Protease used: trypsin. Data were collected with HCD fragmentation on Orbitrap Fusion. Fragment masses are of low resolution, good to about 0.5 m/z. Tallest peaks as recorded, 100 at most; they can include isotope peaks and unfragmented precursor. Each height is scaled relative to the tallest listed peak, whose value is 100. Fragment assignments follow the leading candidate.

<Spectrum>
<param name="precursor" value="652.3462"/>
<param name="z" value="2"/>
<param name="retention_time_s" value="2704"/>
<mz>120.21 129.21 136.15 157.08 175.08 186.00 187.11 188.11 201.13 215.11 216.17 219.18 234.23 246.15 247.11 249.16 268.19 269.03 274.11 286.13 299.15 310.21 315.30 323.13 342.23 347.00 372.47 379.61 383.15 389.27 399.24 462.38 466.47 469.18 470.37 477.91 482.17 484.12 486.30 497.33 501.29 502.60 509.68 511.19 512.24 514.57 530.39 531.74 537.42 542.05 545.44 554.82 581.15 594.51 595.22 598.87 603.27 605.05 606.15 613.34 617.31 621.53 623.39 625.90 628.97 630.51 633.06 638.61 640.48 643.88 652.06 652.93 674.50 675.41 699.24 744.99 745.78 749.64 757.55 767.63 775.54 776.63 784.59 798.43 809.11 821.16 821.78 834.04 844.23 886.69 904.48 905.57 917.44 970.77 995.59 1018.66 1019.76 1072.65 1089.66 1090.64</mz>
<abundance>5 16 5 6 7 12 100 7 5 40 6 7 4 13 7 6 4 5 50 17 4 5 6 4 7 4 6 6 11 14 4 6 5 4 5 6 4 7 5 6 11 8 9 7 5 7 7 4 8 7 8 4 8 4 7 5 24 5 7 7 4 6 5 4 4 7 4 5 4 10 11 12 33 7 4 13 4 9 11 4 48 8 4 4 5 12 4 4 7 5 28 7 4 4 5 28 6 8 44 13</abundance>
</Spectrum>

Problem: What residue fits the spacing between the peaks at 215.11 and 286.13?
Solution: The distance between the peaks is 71.02, which fits the residue mass of alanine (A), 71.04.

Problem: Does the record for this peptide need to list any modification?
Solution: Modifications to report: none.

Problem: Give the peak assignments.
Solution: 175.08 (y1) | 187.11 (a2) | 215.11 (b2) | 268.19 (b3-18) | 274.11 (y2) | 286.13 (b3) | 383.15 (b4-17) | 389.27 (y3) | 501.29 (a5) | 509.68 (y9^2+) | 511.19 (b5-18) | 545.44 (y10^2+) | 603.27 (y5) | 613.34 (b6-17) | 674.50 (y6) | 675.41 (y6 13C) | 757.55 (y7-18) | 775.54 (y7) | 776.63 (y7 13C) | 904.48 (y8) | 905.57 (y8 13C) | 1018.66 (y9) | 1019.76 (y9 13C) | 1072.65 (y10-17) | 1089.66 (y10) | 1090.64 (y10 13C)

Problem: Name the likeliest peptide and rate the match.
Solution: TLANETATLDVR [very high, 99%]

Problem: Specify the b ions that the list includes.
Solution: b2 and b3.